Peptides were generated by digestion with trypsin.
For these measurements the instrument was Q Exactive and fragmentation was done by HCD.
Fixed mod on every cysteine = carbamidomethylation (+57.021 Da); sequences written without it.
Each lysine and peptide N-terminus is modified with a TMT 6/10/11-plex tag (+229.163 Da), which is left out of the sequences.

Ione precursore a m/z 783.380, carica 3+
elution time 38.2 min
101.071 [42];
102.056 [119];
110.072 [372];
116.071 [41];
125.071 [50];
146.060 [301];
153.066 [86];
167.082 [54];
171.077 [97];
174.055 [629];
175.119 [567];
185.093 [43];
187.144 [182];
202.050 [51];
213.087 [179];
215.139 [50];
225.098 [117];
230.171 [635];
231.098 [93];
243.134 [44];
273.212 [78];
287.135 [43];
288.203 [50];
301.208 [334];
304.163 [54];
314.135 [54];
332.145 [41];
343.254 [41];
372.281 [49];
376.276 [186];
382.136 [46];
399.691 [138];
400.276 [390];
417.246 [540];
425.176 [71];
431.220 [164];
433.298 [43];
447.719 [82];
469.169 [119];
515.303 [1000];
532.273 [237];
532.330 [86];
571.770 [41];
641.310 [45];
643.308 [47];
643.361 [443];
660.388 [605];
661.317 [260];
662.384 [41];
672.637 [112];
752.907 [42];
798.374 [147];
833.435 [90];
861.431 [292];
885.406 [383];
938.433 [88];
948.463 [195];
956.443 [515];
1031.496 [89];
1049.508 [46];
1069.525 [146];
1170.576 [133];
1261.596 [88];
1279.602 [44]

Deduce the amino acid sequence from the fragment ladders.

A neutral mass of 2347.118 Da follows from the precursor at m/z 783.380 with charge 3+.

The y-ion series, read from the C-terminus, with a start of 19.018 (water plus a proton):
y1 175.119: +156.101 = R
y2 304.163: +129.044 = E
y3 417.246: +113.083 = L/I
y4 532.273: +115.027 = D
y5 661.317: +129.044 = E
y6 798.374: +137.057 = H
y7 885.406: +87.032 = S
y8 956.443: +71.037 = A
y9 1069.525: +113.082 = L/I
y10 1170.576: +101.051 = T
From the last y ion to the intact peptide (MH+): 1177.55 = a stretch that the mass alone does not identify

b ions read from the N-terminal end; the starting point is a proton (1.007):
b1 301.208: +300.201 = A with the terminal +229.16
b2 400.276: +99.068 = V
b3 515.303: +115.027 = D
b4 643.361: +128.058 = Q
b? 861.431: +218.070 = a mass that would fit A + M(+15.99), or M + S
b? 948.463: +87.032 = S
b? 1049.508: +101.045 = T
b? 1279.602: +230.094 = a mass that would fit E + T, or M + V

From b 1049.508, y 1170.576 and the neutral mass: 129.05 = E

Partial sequence: AVDQ<gap 218.070>STETLASHEDLER. L = Leu or Ile.

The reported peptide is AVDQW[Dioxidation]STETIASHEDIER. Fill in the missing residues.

W[Dioxidation] weighs 218.069, for the gap of 218.070.
The whole peptide comes to 2347.113 Da, against 2347.118 measured.

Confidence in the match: 0.90
Assigned peaks: immonium Q at 101.071; immonium E at 102.056; immonium H at 110.072; y1 at 175.119; int TI-CO at 187.144; int TE-H2O at 213.087; int TI at 215.139; int SH at 225.098; tag ion at 230.171; int TE at 231.098; int IE at 243.134; a1 at 273.212; y2-NH3 at 287.135; b1 at 301.208; y2 at 304.163; int TET-H2O at 314.135; int TET at 332.145; a2 at 372.281; int HED at 382.136; y6++ at 399.691; b2 at 400.276; y3 at 417.246; int ASHE at 425.176; int SHED at 469.169; b3 at 515.303; y4 at 532.273; y11-H2O++ at 641.310; y5-H2O at 643.308; b4 at 643.361; y5 at 661.317; y6 at 798.374; a5 at 833.435; b5 at 861.431; y7 at 885.406; y8-H2O at 938.433; b6 at 948.463; y8 at 956.443; b7-H2O at 1031.496; b7 at 1049.508; y9 at 1069.525; y10 at 1170.576; b9-H2O at 1261.596; b9 at 1279.602